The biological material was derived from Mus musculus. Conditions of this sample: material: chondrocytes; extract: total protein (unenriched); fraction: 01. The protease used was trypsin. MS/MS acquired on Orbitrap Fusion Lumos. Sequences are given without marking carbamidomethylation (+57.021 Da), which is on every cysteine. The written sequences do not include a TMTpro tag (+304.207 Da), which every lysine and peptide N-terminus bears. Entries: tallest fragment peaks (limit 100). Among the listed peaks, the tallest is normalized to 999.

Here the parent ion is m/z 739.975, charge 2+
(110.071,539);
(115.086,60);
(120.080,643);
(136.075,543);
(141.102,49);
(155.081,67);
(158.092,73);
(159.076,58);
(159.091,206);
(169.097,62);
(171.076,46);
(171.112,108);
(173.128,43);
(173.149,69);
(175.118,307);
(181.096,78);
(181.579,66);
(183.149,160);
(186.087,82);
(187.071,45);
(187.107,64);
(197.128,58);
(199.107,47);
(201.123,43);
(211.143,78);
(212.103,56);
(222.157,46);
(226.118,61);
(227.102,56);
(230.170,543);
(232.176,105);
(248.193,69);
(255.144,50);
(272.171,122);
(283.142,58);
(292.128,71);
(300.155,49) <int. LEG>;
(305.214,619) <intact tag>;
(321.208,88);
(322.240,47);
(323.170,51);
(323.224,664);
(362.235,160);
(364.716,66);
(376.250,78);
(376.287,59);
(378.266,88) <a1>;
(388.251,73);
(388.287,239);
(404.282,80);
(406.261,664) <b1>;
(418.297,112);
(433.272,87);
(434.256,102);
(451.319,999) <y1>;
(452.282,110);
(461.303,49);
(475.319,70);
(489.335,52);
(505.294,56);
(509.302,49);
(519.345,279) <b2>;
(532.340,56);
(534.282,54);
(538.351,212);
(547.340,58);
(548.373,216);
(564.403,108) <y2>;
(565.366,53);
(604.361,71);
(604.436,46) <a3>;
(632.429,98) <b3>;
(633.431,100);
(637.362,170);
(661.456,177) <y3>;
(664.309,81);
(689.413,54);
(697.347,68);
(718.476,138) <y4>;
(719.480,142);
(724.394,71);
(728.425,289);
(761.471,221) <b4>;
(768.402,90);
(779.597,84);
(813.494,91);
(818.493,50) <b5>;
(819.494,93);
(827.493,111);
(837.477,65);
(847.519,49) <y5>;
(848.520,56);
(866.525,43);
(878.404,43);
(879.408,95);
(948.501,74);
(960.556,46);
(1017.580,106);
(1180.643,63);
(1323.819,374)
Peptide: TLLEGPLK, very strong
Calculated monoisotopic mass: 1477.9365 Da
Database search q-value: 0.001
Protein: Latent-transforming growth factor beta-binding protein 2 (Ltbp2, O08999)
Location: 432-439
Measured neutral mass: 1477.935 Da
Order taken from the database: none